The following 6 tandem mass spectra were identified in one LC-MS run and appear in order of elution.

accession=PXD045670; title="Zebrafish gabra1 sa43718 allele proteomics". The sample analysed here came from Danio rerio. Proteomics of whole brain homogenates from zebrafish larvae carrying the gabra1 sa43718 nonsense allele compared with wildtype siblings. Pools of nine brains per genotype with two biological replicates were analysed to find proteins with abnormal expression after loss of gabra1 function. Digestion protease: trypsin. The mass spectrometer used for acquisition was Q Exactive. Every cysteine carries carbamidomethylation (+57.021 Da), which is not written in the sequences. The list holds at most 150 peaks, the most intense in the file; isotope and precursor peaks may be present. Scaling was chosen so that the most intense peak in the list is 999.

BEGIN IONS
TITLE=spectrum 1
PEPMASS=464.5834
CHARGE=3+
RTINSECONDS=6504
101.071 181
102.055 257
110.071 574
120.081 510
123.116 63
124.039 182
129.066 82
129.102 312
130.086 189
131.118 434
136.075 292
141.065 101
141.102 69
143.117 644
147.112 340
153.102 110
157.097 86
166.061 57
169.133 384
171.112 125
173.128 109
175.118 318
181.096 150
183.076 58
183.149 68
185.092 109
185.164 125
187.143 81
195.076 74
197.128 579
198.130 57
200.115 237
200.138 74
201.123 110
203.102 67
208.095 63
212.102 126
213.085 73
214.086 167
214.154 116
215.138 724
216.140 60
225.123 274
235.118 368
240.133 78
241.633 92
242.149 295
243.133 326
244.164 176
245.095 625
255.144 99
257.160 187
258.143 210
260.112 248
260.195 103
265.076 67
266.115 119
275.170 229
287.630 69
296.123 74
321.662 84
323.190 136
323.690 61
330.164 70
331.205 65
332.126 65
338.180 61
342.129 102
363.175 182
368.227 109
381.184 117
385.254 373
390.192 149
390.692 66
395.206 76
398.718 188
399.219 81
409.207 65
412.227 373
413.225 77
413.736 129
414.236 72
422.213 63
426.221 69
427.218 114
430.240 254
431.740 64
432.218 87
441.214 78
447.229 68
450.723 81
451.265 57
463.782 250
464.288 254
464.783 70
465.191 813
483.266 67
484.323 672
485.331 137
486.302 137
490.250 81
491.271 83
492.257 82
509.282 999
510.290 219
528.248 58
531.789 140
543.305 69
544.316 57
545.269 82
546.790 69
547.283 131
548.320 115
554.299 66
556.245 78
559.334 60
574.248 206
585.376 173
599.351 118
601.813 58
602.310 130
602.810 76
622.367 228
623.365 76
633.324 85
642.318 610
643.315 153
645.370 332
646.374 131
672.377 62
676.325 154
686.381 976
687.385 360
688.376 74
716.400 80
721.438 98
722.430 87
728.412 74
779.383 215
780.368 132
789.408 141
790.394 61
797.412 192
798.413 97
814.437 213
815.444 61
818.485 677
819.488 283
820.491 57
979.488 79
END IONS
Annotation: 147.112 = y1+; 275.170 = y2+; 412.227 = y3+; 509.282 = y4+; 255.144 = y4++; 622.367 = y5+; 721.438 = y6+; 818.485 = y7+; 483.266 = y8++; 531.789 = y9++; 243.133 = b2+; 330.164 = b3+; 427.218 = b4+; 574.248 = b5+; 129.102 = y1-H2O+; 130.086 = y1-NH3+; 257.160 = y2-H2O+; 258.143 = y2-NH3+; 395.206 = y3-NH3+; 491.271 = y4-H2O+; 492.257 = y4-NH3+; 451.265 = y8-CH4SO++; 225.123 = b2-H2O+; 409.207 = b4-H2O+; 556.245 = b5-H2O+; 215.138 = a2+; 332.126 = int. SPM[Oxidation]; 363.175 = int. PHQ; 441.214 = int. PM[Oxidation]PV; 554.299 = int. PM[Oxidation]PVI; 672.377 = int. PVIPHQ; 101.071 = Imm-Q; 102.055 = Imm-E; 110.071 = Imm-H; 216.140 = a2+ isotope; 510.290 = y4+ isotope; 623.365 = y5+ isotope; 819.488 = y7+ isotope; 820.491 = y7+ 2nd isotope
Possible peptides:
1) IESPM[Oxidation]PVIPHQK [firm]

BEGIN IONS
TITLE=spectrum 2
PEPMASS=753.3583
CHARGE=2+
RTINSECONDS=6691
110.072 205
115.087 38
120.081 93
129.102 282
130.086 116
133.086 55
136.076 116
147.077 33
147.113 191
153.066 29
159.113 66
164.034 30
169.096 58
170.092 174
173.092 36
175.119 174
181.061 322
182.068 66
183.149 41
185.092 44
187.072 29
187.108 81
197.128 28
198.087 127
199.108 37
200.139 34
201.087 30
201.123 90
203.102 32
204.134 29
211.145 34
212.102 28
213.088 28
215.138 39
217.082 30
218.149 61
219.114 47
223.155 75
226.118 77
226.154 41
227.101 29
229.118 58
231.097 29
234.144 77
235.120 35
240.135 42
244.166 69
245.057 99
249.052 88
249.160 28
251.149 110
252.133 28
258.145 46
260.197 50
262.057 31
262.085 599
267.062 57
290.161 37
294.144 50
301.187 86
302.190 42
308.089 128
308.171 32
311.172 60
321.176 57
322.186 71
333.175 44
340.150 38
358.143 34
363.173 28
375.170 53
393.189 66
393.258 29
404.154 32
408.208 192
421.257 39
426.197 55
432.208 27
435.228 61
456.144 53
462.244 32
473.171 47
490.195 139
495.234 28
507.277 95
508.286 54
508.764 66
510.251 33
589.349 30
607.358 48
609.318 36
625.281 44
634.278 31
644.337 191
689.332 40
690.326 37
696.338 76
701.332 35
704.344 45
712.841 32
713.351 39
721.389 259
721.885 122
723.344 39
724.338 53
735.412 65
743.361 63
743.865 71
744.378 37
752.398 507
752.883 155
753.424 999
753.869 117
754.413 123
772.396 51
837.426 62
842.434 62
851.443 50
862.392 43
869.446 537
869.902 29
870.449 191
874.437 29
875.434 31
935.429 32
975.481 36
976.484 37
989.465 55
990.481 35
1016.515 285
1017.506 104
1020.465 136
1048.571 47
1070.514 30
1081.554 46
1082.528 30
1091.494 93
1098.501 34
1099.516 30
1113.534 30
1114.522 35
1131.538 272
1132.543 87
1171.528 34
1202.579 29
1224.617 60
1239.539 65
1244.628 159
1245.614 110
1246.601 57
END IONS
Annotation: 147.113 = y1+; 234.144 = y2+; 321.176 = y3+; 408.208 = y4+; 507.277 = y5+; 644.337 = y6+; 772.396 = y7+; 869.446 = y8+; 435.228 = y8++; 1016.515 = y9+; 508.764 = y9++; 1131.538 = y10+; 1244.628 = y11+; 696.338 = y12++; 262.085 = b2+; 375.170 = b3+; 490.195 = b4+; 1098.501 = b9+; 129.102 = y1-H2O+; 130.086 = y1-NH3+; 851.443 = y8-H2O+; 1113.534 = y10-H2O+; 1114.522 = y10-NH3+; 198.087 = b2-CH4SO+; 245.057 = b2-NH3+; 311.172 = b3-CH4SO+; 358.143 = b3-NH3+; 426.197 = b4-CH4SO+; 473.171 = b4-NH3+; 1070.514 = a9+; 159.113 = int. VS-CO; 169.096 = int. VS-H2O; 187.108 = int. VS; 201.123 = int. LD-CO; 226.118 = int. PQ; 229.118 = int. LD; 462.244 = int. PQHV; 110.072 = Imm-H; 120.081 = Imm-F; 508.286 = y5+ isotope; 870.449 = y8+ isotope; 1132.543 = y10+ isotope
Possible peptides:
1) NM[Oxidation]LDFPQHVSSSK [firm]

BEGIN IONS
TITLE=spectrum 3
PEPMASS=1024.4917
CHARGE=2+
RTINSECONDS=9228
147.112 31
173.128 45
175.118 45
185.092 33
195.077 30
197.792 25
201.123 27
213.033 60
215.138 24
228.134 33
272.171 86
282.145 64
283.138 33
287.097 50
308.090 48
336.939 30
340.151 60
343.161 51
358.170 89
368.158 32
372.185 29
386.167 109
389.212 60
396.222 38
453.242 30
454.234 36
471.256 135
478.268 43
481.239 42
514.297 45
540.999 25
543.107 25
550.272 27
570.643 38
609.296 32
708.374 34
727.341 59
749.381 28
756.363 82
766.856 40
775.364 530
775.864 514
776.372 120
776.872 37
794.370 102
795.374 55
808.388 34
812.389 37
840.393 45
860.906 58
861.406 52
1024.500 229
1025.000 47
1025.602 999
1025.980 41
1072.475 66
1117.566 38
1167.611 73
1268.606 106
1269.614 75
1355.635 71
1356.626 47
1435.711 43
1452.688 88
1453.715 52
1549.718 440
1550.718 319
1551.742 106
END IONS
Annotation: 147.112 = y1+; 389.212 = y4+; 609.296 = y6+; 756.363 = y7+; 1072.475 = y10+; 1268.606 = y12+; 1355.635 = y13+; 1452.688 = y14+; 1549.718 = y15+; 775.364 = y15++; 228.134 = b3+; 343.161 = b4+; 372.185 = y4-NH3+; 766.856 = y15-NH3++; 481.239 = b6-H2O+; 185.092 = int. PS; 282.145 = int. PPS; 287.097 = int. GGDG; 368.158 = int. FGY; 478.268 = int. PPSPV; 775.864 = y15++ isotope; 776.372 = y15++ 2nd isotope; 776.872 = y15++ 3rd isotope; 1269.614 = y12+ isotope; 1550.718 = y15+ isotope
Possible peptides:
1) IGGDGVPPSPVSNDFGYGGQK [firm]

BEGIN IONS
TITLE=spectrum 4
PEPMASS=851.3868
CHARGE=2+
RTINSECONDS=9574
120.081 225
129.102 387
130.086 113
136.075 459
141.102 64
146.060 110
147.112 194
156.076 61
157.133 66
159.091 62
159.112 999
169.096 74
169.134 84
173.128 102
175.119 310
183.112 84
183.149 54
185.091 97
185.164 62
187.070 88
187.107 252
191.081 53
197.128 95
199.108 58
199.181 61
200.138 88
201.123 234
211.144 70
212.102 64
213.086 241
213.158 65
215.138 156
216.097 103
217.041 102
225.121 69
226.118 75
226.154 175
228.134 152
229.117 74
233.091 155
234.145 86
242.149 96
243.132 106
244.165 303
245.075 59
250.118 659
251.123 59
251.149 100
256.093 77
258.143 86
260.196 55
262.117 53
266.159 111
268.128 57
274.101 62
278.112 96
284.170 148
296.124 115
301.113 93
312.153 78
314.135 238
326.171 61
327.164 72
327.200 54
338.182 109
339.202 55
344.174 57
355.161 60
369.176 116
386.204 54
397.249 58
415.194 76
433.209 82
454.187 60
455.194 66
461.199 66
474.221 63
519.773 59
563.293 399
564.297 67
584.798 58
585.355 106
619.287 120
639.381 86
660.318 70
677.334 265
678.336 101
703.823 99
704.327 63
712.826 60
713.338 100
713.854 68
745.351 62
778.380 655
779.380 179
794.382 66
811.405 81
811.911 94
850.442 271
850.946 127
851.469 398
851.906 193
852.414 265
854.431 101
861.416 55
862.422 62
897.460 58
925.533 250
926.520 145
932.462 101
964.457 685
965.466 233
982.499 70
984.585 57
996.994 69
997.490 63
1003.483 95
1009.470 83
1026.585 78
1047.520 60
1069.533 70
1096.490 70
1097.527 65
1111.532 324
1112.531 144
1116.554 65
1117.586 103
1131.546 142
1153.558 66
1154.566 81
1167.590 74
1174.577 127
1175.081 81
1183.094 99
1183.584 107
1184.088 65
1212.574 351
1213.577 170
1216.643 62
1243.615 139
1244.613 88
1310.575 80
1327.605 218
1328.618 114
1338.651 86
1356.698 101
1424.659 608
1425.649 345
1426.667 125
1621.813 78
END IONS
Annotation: 175.119 = y1+; 338.182 = y2+; 563.293 = y4+; 677.334 = y5+; 778.380 = y6+; 964.457 = y7+; 1111.532 = y8+; 1212.574 = y9+; 1327.605 = y10+; 1424.659 = y11+; 712.826 = y11++; 278.112 = b2+; 474.221 = y7-NH3++; 1310.575 = y10-NH3+; 703.823 = y11-H2O++; 250.118 = a2+; 296.124 = int. PDT-H2O; 314.135 = int. PDT; 461.199 = int. PDTF; 120.081 = Imm-F; 136.075 = Imm-Y; 159.091 = Imm-W; 251.123 = a2+ isotope; 564.297 = y4+ isotope; 678.336 = y5+ isotope; 704.327 = y11-H2O++ isotope; 779.380 = y6+ isotope; 965.466 = y7+ isotope; 1112.531 = y8+ isotope; 1213.577 = y9+ isotope; 1328.618 = y10+ isotope
Possible peptides:
1) NYPDTFWTNPQYR [firm]

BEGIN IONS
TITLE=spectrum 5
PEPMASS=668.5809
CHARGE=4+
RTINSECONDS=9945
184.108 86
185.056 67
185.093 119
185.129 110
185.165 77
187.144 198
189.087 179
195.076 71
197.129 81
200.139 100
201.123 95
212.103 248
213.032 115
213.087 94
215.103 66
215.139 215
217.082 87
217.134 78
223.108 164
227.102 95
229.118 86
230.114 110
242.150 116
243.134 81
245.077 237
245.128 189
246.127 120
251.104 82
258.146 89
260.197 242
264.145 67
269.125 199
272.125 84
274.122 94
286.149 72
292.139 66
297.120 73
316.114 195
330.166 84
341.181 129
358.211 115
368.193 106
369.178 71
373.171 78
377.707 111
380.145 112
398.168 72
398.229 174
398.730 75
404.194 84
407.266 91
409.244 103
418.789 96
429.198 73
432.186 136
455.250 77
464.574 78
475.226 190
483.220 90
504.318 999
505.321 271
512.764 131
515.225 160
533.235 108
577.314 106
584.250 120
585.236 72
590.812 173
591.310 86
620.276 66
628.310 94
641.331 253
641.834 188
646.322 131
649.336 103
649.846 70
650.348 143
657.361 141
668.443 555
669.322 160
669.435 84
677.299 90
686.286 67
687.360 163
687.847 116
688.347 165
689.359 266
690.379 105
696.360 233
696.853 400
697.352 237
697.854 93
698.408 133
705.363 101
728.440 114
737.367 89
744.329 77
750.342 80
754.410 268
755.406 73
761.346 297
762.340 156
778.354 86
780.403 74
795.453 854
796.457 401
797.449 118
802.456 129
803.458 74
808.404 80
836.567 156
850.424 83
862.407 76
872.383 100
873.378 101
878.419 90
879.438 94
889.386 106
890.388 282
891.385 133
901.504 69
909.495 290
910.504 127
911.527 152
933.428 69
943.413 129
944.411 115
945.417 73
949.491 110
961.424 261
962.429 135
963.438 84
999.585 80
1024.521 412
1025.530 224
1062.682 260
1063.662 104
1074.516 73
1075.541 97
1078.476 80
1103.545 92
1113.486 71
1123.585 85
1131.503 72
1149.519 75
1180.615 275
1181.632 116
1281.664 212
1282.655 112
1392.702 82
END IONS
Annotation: 260.197 = y2+; 407.266 = y3+; 504.318 = y4+; 795.453 = y7+; 398.229 = y7++; 909.495 = y8+; 455.250 = y8++; 1024.521 = y9+; 512.764 = y9++; 1123.585 = y10+; 1180.615 = y11+; 590.812 = y11++; 1281.664 = y12+; 641.331 = y12++; 705.363 = y13++; 189.087 = b2+; 1078.476 = b10+; 1392.702 = y13-NH3+; 696.360 = y13-H2O++; 696.853 = y13-NH3++; 1131.503 = b11-H2O+; 258.146 = a3+; 269.125 = int. PNG; 272.125 = int. GVD; 292.139 = int. PGH; 316.114 = int. DEA; 330.166 = int. TLD; 358.211 = int. PFI; 373.171 = int. TGVD; 429.198 = int. LDEA; 432.186 = int. PNGY; 533.235 = int. PNGYT; 646.322 = int. PNGYTL; 398.730 = y7++ isotope; 505.321 = y4+ isotope; 591.310 = y11++ isotope; 641.834 = y12++ isotope; 697.352 = y13-NH3++ isotope; 697.854 = y13-NH3++ 2nd isotope; 796.457 = y7+ isotope; 910.504 = y8+ isotope; 1025.530 = y9+ isotope
Possible peptides:
1) STPNGYTLDEAIQTGVDNPGHPFIK [firm]

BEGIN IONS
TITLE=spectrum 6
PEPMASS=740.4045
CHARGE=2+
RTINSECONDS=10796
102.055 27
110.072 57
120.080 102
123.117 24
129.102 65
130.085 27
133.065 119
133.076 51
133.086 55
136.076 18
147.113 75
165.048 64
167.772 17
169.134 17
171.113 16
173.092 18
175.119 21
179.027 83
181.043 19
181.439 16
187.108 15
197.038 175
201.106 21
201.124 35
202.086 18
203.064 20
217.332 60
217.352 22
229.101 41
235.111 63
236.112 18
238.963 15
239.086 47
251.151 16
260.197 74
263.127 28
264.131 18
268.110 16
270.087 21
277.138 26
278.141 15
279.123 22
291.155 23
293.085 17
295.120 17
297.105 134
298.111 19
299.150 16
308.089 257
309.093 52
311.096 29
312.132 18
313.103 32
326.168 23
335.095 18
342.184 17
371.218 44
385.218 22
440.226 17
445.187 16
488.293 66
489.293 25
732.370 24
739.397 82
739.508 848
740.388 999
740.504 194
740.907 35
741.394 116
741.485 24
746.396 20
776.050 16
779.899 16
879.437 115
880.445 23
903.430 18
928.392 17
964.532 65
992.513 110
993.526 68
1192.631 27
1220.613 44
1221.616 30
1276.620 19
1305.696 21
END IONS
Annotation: 147.113 = y1+; 260.197 = y2+; 488.293 = y4+; 385.218 = b3+; 732.370 = b6+; 879.437 = b7+; 440.226 = b7++; 992.513 = b8+; 1220.613 = b10+; 129.102 = y1-H2O+; 130.085 = y1-NH3+; 1305.696 = y11-H2O+; 342.184 = int. LPM; 102.055 = Imm-E; 120.080 = Imm-F; 489.293 = y4+ isotope; 880.445 = b7+ isotope; 1221.616 = b10+ isotope
Possible peptides:
1) RIDFEAFLPMLK [firm]